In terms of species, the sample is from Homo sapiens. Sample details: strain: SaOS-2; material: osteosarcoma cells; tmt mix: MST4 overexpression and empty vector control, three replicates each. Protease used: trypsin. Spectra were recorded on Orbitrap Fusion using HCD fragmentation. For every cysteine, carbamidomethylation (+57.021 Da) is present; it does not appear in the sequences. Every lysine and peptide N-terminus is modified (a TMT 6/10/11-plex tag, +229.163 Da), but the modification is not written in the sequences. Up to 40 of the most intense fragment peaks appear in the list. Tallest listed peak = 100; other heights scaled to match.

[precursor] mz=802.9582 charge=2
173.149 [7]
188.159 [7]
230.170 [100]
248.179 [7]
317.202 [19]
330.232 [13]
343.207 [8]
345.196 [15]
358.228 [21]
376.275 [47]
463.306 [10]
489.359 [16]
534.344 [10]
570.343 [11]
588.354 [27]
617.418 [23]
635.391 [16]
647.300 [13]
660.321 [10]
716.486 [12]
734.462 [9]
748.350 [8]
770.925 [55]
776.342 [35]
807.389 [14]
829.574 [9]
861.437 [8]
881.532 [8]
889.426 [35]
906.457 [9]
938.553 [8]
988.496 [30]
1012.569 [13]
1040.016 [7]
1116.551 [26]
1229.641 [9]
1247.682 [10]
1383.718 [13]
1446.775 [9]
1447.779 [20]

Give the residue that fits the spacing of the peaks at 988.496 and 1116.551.
gap=128.055; residue=glutamine (Q); residue mass=128.059

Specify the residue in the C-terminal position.
Lysine, K.

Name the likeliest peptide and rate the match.
1. QCEELVQIK [99%]

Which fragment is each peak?
mz,ion
230.17,whole tag
376.28,y1
889.43,b5
776.34,b4
988.50,b6
1116.55,b7
617.42,y3
358.23,b1
489.36,y2
647.30,b3
330.23,a1
716.49,y4
1247.68,y8
1229.64,b8
829.57,y5
748.35,a4
861.44,a5

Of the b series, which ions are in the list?
b1, b3, b4, b5, b6, b7 and b8.

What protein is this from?
Centromere protein F (CENPF, P49454), residues 852 to 860.